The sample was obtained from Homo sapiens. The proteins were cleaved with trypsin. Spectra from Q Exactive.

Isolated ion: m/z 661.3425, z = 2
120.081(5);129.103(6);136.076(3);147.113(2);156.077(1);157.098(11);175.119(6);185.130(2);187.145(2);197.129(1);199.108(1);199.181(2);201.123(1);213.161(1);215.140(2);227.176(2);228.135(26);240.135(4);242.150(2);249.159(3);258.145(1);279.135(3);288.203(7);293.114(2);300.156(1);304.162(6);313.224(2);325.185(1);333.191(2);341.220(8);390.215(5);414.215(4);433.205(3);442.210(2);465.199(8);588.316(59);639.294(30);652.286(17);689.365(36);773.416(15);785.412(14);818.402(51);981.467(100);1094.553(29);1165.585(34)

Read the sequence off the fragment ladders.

Precursor: m/z 661.3425; charge: 2+; neutral mass: 1320.670 Da.

Start at 19.018 (water plus a proton) and follow the y series from the C-terminus:
y1 147.113: +128.095 = K
y2 333.191: +186.078 = W
y3 390.215: +57.024 = G
y5 588.316: +198.101 = possibly P + T
y6 689.365: +101.049 = T
y7 818.402: +129.037 = E
y8 981.467: +163.065 = Y
y9 1094.553: +113.086 = L/I
y10 1165.585: +71.032 = A
From the final y ion to the full peptide (MH+): 156.09 = possibly R, or G + V

The b series is read from the N-terminus and starts from a proton (1.007):
b ion 157.098: +156.091 = possibly R, or G + V
b ion 228.135: +71.037 = A
b ion 341.220: +113.085 = L/I

Partial sequence: [156.091]ALYET[198.101]GWK. L = Leu or Ile.

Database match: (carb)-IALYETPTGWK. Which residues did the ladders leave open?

Gap 156.091 -> (carb)-I (156.090)
Gap 198.101 -> PT (198.100)
The peptide's calculated mass is 1320.671 Da.

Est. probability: 0.85
Labelled peaks: 981.467 -> y8 | 588.316 -> y5 | 818.402 -> y7 | 689.365 -> y6 | 1165.585 -> y10 | 1094.553 -> y9 | 228.135 -> b2 | 157.098 -> b1 | 341.220 -> b3 | 129.103 -> a1 | 390.215 -> y3 | 136.076 -> Imm-Y | 442.210 -> internal PTGW | 333.191 -> y2 | 185.130 -> internal AL | 147.113 -> y1 | 293.114 -> internal YE | 313.224 -> a3 | 199.108 -> internal TP | 300.156 -> internal TPT